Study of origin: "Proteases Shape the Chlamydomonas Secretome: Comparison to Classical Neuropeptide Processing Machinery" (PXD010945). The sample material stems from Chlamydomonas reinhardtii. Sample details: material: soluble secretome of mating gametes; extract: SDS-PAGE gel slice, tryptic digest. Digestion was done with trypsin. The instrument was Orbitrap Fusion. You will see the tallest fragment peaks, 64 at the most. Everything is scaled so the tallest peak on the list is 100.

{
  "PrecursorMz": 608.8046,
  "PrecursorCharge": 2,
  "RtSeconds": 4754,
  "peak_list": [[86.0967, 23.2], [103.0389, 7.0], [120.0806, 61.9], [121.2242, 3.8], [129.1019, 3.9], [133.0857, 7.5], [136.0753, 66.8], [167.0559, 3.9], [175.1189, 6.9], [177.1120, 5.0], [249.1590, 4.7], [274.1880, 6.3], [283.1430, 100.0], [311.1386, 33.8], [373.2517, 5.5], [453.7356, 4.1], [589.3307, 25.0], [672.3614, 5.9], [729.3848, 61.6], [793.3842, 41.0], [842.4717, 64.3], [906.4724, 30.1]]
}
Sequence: FYLGM[Oxidation]SEVVR 0.99
Molecular formula: C55H85N13O16S; Calculated monoisotopic mass: 1215.5958 Da; Error: -0.9 ppm; Matched intensity: 93%; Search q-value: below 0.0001; Protein: BRO1 domain-containing protein (CHLRE_01g004350v5, A0A2K3E4X9); Location: 683-692; Observed mass: 1215.595 Da; Residues the ladder does not order: F1-Y2, G4-M5, S6-E7
Annotated peaks: immonium L/I 86.0967 | immonium F 120.0806 | immonium Y 136.0753 | y1 175.1189 | y2 274.1880 | a2 283.1430 | b2 311.1386 | y3 373.2517 | y8++ 453.7356 | y5 589.3307 | y7-CH4SO 729.3848 | y7 793.3842 | y8-CH4SO 842.4717 | y8 906.4724